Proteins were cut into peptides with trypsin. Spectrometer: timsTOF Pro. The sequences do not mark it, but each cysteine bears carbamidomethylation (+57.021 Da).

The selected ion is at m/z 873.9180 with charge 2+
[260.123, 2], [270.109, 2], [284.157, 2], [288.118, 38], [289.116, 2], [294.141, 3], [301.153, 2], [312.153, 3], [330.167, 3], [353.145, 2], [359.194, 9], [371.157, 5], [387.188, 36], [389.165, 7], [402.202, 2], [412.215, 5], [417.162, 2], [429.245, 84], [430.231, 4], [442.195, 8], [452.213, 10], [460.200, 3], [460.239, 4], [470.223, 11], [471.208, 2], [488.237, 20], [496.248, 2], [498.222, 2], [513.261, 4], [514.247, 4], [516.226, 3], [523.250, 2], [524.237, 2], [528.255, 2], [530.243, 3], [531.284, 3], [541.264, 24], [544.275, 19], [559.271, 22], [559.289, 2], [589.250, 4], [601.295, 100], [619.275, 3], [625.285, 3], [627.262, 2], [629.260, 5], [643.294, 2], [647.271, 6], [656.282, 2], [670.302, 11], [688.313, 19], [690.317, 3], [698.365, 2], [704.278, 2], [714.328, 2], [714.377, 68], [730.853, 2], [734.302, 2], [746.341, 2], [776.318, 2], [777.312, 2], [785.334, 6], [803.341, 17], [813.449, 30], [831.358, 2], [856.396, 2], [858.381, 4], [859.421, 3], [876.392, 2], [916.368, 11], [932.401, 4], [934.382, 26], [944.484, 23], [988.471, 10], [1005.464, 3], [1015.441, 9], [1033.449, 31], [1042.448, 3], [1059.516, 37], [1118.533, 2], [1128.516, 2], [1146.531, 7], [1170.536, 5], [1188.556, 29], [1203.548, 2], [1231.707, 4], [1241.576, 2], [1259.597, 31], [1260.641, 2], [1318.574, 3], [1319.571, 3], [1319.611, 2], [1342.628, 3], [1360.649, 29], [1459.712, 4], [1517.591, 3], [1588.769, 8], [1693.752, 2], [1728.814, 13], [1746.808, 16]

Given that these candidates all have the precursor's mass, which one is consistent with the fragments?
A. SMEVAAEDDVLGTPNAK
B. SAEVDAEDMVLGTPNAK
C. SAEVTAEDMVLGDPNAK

C (SAEVTAEDMVLGDPNAK).

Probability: 99%
Peaks accounted for: 260.12 [a3]; 270.11 [b3-H2O]; 288.12 [b3]; 312.15 [int. EVT-H2O]; 330.17 [int. EVT]; 359.19 [a4]; 387.19 [b4]; 412.22 [y4-NH3]; 417.16 [int. TAED]; 429.25 [y4]; 460.24 [a5]; 470.22 [b5-H2O]; 488.24 [b5]; 541.26 [b6-H2O]; 544.28 [y5]; 559.27 [b6]; 601.30 [y6]; 670.30 [b7-H2O]; 688.31 [b7]; 714.38 [y7]; 785.33 [b8-H2O]; 803.34 [b8]; 813.45 [y8]; 916.37 [b9-H2O]; 934.38 [b9]; 944.48 [y9]; 1015.44 [b10-H2O]; 1033.45 [b10]; 1059.52 [y10]; 1118.53 [a11]; 1128.52 [b11-H2O]; 1146.53 [b11]; 1170.54 [y11-H2O]; 1188.56 [y11]; 1203.55 [b12]; 1241.58 [y12-H2O]; 1259.60 [y12]; 1318.57 [b13]; 1319.57 [b13 isotope]; 1342.63 [y13-H2O]; 1360.65 [y13]; 1459.71 [y14]; 1588.77 [y15]